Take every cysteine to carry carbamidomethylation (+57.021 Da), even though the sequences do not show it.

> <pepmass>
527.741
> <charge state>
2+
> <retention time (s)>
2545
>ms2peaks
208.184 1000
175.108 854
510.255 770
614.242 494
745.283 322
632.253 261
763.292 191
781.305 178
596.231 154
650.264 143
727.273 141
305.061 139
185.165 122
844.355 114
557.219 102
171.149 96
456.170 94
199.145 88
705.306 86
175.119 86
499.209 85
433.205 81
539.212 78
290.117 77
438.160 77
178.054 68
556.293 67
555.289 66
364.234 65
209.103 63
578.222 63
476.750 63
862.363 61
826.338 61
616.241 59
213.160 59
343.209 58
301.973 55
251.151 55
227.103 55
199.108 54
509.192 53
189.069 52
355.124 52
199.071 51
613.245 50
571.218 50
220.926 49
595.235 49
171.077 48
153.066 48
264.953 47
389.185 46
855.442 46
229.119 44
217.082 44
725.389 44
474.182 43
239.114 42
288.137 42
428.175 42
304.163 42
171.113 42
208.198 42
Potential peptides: {"ESSSTTGMVVG": 0.80, "anything else": 0.20}
Neutral mass: 1053.467 Da
Peak annotations: y2 (175.11) | b7-H2O (632.25) | b8-H2O (763.29) | b8 (781.31) | b7 (650.26) | int. TGM (290.12) | b9-H2O (862.36) | b2-H2O (199.07) | int. TGMV (389.19) | b2 (217.08) | b5-H2O (474.18) | int. GMV (288.14)

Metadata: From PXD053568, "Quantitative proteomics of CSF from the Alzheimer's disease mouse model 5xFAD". The biological source of the sample is Mus musculus. Peptides were produced with trypsin as the protease. MS2 spectra: HCD, acquired on Q Exactive HF.